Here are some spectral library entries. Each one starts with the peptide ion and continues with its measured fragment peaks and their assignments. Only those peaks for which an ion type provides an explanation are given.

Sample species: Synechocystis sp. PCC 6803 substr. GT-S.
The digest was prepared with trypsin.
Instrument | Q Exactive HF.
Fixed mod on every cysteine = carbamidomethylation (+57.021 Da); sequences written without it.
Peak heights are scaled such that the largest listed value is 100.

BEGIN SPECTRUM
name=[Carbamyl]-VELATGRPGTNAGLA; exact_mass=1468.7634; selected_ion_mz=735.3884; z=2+
# Mass	Intensity	label
115.087	25	a(1)
143.081	53	b(1)
143.118	11	int(GL-CO)
171.113	16	int(GL)
203.139	15	y(2)
272.124	100	b(2)
357.214	16	a(3)
385.208	76	b(3)
441.207	7	int(PGTNA)
456.245	28	b(4)
557.290	7	b(5)
625.318	17	b(13)-H2O++
700.363	51	y(8)
770.414	83	b(7)
856.458	7	y(9)
913.484	39	y(10)
996.518	18	y(11)-H2O
997.509	21	y(11)-NH3
1014.530	62	y(11)
1085.565	47	y(12)
1198.641	10	y(13)
1267.644	45	b(13)
END SPECTRUM
Match probability: 0.90

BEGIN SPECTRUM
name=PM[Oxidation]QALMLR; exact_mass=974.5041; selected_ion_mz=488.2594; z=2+
# Mass	Intensity	label
70.066	100	imm. P
84.045	6	imm. Q-NH3
86.097	49	imm. L/I
101.071	7	imm. Q
112.087	3	imm. R-NH3
175.119	49	y(1)
181.097	18	b(2)-CH4SO
217.100	6	a(2)
245.095	33	b(2)
288.203	24	y(2)
373.153	5	b(3)
407.732	3	y(7)-CH4SO++
419.240	8	y(3)
439.729	5	y(7)++
479.743	3	prec-NH3++
532.329	12	y(4)
603.364	21	y(5)
731.422	46	y(6)
814.460	16	y(7)-CH4SO
878.458	10	y(7)
END SPECTRUM
Match probability: 0.99

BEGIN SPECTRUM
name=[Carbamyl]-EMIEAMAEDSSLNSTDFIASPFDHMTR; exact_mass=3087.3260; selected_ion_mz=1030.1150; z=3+
# Mass	Intensity	label
243.133	12	int(IE)
276.100	11	a(2)
276.167	4	y(2)
304.096	94	b(2)
314.172	11	int(IEA)
374.175	21	int(MIE)
389.186	17	a(3)
407.207	4	y(3)
417.180	78	b(3)
445.213	11	int(MIEA)
495.728	5	y(8)++
544.264	24	y(4)
546.222	78	b(4)
617.260	100	b(5)
659.292	4	y(5)
748.302	19	b(6)
819.341	6	b(7)
869.895	14	y(15)++
903.417	51	y(7)
926.437	5	y(16)++
969.960	5	y(17)++
970.453	12	y(17)++ 13C
990.446	46	y(8)
1013.469	14	y(18)++
1013.975	23	y(18)++ 13C
1061.484	50	y(9)
1070.987	25	y(19)++
1126.498	10	y(20)-H2O++
1126.996	17	y(20)-NH3++
1135.510	40	y(20)++
1162.520	13	y(21)-NH3++
1171.026	66	y(21)++
1174.563	19	y(10)
1227.534	10	y(22)-H2O++
1236.557	28	y(22)++
1237.052	47	y(22)++ 13C
1263.557	4	y(23)-NH3++
1272.080	31	y(23)++
1321.634	20	y(11)
1327.576	5	y(24)-H2O++
1328.076	13	y(24)-NH3++
1336.584	35	y(24)++
1436.666	10	y(12)
1437.666	11	y(12) 13C
1458.660	4	y(26)++
1537.705	10	y(13)
1624.756	14	y(14)
1738.797	15	y(15)
END SPECTRUM
Match probability: 0.90